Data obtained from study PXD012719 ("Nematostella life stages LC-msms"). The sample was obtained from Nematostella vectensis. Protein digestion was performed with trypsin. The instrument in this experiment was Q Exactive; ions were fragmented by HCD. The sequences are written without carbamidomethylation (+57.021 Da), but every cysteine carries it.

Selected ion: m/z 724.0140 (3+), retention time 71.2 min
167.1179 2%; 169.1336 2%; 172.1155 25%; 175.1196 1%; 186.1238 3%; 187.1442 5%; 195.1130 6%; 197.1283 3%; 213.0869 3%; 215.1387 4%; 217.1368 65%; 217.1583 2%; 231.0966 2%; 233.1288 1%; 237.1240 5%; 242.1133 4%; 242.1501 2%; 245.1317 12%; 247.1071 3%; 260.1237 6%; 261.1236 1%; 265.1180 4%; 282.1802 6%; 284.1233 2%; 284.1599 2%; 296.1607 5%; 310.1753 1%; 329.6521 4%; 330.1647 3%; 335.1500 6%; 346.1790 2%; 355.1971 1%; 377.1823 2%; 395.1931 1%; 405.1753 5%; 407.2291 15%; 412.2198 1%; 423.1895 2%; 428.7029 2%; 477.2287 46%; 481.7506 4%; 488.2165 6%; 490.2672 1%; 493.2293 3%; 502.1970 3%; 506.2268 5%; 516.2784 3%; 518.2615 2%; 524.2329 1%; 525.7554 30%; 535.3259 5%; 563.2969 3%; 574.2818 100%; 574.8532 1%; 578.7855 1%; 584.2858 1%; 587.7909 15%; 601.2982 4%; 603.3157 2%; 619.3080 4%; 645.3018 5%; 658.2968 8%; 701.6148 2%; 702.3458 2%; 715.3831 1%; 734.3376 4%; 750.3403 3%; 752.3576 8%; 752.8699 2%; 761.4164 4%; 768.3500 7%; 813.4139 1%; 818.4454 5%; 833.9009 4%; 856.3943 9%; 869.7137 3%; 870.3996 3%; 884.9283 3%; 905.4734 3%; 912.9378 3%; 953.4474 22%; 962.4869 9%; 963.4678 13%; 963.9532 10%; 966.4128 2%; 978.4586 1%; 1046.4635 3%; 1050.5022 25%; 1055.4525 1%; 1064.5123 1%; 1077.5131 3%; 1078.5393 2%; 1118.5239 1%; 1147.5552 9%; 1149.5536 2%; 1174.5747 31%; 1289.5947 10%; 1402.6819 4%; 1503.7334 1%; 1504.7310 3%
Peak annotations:
y2: 310.1753
y3: 407.2291
y4: 535.3259
y6: 761.4164
y7: 818.4454
y8: 905.4734
y9: 962.4869
y9++: 481.7506
y10: 1077.5131
y11: 1174.5747
y11++: 587.7909
y12: 1289.5947
y12++: 645.3018
y13: 1402.6819
y14: 1503.7334
y14++: 752.3576
y15++: 833.9009
y17++: 912.9378
y18++: 963.4678
b2: 245.1317
b3: 346.1790
b7: 768.3500
y11-H2O++: 578.7855
b7-H2O: 750.3403
b9-H2O: 978.4586
a2: 217.1368
internal-SGP: 242.1133
internal-TGT: 260.1237
internal-GPE: 284.1233
internal-TID: 330.1647
internal-PEK: 355.1971
internal-GPEK: 412.2198
internal-TGTY: 423.1895
internal-YTID: 493.2293
internal-EKPY: 518.2615
Proposed peptide: MITGTYTIDPDGSGPEKPYK
P(correct): 90%
Error: -4.5 ppm | Matched intensity: 37% | Bonds covered: 15 of 19 | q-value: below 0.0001 | Order not fixed by the main ion series: M1-I2, G4-T5, P15-E16, Y19-K20